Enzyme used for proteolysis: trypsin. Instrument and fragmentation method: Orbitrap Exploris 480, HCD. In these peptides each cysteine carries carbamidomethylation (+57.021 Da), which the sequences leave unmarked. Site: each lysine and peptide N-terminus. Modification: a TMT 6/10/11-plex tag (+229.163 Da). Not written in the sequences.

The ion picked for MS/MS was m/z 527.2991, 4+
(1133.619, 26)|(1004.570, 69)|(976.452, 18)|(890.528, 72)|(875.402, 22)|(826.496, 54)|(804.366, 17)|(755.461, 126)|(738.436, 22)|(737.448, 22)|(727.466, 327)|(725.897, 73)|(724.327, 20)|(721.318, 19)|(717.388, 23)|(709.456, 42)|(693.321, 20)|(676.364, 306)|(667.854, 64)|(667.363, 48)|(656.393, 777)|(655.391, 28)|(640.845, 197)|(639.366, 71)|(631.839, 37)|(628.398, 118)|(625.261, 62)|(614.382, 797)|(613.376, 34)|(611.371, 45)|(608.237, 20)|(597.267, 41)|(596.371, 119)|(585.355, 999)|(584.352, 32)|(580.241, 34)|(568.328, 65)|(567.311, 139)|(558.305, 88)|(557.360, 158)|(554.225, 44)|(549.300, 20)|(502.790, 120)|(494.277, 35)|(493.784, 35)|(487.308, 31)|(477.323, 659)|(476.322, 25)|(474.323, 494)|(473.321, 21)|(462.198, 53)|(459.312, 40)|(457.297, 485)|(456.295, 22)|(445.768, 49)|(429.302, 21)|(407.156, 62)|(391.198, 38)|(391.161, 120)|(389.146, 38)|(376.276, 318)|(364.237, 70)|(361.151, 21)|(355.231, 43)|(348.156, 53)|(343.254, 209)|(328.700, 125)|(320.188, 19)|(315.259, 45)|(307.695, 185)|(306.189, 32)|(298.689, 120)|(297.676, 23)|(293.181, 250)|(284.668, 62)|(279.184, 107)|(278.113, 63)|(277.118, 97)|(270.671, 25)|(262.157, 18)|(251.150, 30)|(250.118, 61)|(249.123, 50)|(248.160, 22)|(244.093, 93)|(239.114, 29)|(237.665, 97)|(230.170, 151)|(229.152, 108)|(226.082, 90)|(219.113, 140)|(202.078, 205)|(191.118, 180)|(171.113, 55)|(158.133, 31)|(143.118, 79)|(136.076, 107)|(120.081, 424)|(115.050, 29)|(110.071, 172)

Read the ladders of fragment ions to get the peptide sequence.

The precursor appears at m/z 527.2991 with charge 4+; its neutral mass is 2105.167 Da.

y series, read from the C-terminus, starting from water plus a proton (19.018):
y1 376.276: +357.258 = K(+229.16)
y2 477.323: +101.047 = T
y3 614.382: +137.059 = H
y4 727.466: +113.084 = L/I
y5 890.528: +163.062 = Y
y6 1004.570: +114.042 = N
y7 1133.619: +129.049 = E
End of the y ladder to MH+: 972.56 = residues left unassigned

b fragments, read from the N-terminus, starting with one proton (1.007):
b1 343.254: +342.247 = L/I with the terminal +229.16
b2 457.297: +114.043 = N
b3 585.355: +128.058 = Q
b4 656.393: +71.038 = A
b5 755.461: +99.068 = V
b6 826.496: +71.035 = A

b 826.496 plus y 1133.619 differs from the neutral mass plus two protons by 147.07 = F

LNQAVAFENYLHTK matches; calculated mass 2105.168 Da. Caveat: nothing in these steps tells L from I.

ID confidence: 0.99
Explained peaks:
  376.276 y1
  477.323 y2
  614.382 y3
  307.695 y3²⁺
  727.466 y4
  364.237 y4²⁺
  890.528 y5
  445.768 y5²⁺
  1004.570 y6
  502.790 y6²⁺
  1133.619 y7
  567.311 y7²⁺
  640.845 y8²⁺
  676.364 y9²⁺
  725.897 y10²⁺
  343.254 b1
  457.297 b2
  585.355 b3
  656.393 b4
  755.461 b5
  826.496 b6
  459.312 y2-H2O
  596.371 y3-H2O
  298.689 y3-H2O²⁺
  709.456 y4-H2O
  355.231 y4-H2O²⁺
  493.784 y6-H2O²⁺
  494.277 y6-NH3²⁺
  558.305 y7-H2O²⁺
  631.839 y8-H2O²⁺
  667.363 y9-H2O²⁺
  667.854 y9-NH3²⁺
  717.388 y10-NH3²⁺
  568.328 b3-NH3
  639.366 b4-NH3
  737.448 b5-H2O
  738.436 b5-NH3
  315.259 a1
  429.302 a2
  557.360 a3
  628.398 a4
  143.118 internal AV-CO
  171.113 internal AV
  191.118 internal AF-CO
  219.113 internal AF
  226.082 internal EN-H2O
  239.114 internal HT
  244.093 internal EN
  249.123 internal FE-CO
  250.118 internal NY-CO
  251.150 internal LH
  277.118 internal FE
  278.113 internal NY
  348.156 internal AFE
  389.146 internal ENY-H2O
  391.161 internal FEN
  391.198 internal NYL
  407.156 internal ENY
  462.198 internal AFEN
  554.225 internal FENY
  110.071 immonium H
  120.081 immonium F
  136.076 immonium Y
  230.170 cleaved tag